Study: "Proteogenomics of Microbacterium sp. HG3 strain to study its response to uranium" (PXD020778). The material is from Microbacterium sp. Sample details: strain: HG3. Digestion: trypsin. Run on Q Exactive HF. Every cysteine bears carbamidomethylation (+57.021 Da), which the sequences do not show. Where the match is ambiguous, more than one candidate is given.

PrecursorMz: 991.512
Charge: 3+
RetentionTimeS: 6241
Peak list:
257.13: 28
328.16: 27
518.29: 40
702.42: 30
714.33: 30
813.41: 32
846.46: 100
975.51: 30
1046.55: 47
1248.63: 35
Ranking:
1. LEEAEAAVAAQQALLDTTTAEGSALTAQAK [0.90]
Modified residues: none; Calculated monoisotopic mass: 2971.4986 Da; Explained intensity: 100%; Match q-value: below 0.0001
Fragment ions: {"y5": 518.29, "y7": 702.42, "y9": 846.46, "y10": 975.51, "y11": 1046.55, "y13": 1248.63, "b7": 714.33, "b8": 813.41, "internal QQ": 257.13, "internal AQQ": 328.16}